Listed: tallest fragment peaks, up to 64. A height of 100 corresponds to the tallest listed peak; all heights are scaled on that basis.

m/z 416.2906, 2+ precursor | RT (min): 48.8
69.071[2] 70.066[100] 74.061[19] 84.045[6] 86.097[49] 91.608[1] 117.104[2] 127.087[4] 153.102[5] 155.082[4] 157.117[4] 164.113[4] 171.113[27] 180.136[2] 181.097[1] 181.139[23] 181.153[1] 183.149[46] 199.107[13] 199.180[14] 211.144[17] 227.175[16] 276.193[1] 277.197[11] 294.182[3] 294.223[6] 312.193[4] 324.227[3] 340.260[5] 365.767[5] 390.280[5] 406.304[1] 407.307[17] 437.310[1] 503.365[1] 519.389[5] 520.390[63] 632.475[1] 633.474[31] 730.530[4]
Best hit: TPILLIR[Label:13C(6)]
Conf.: 99%
Molecular formula: C33[13C]6H72N10O9 | Precursor mass error: -2.2 ppm | Cleavages seen: 6 of 6 | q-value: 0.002 | Source protein: Protein-lysine 6-oxidase (LOX, P28300) | Organism: Homo sapiens | Order taken from the database: none
Assignments: {"imm P": 70.066, "a1": 74.061, "imm L/I": 86.097, "y1-NH3": 164.113, "a2": 171.113, "b2-H2O": 181.097, "y1": 181.139, "internal PI-CO": 183.149, "b2": 199.107, "internal IL-CO": 199.180, "internal PI": 211.144, "internal IL": 227.175, "y2-NH3": 277.197, "b3-H2O": 294.182, "y2": 294.223, "b3": 312.193, "internal PIL": 324.227, "internal ILL": 340.260, "y6++": 365.767, "y3-NH3": 390.280, "y3": 407.307, "internal PILL": 437.310, "y4-NH3": 503.365, "y4": 520.390, "y5": 633.474, "y6": 730.530}

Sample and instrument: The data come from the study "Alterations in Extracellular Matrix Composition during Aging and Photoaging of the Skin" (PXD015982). This one is from Homo sapiens. Conditions of this sample: material: skin, forearm (sun-exposed). Protein cleavage by trypsin. What were the spectra measured on? LTQ Orbitrap Velos.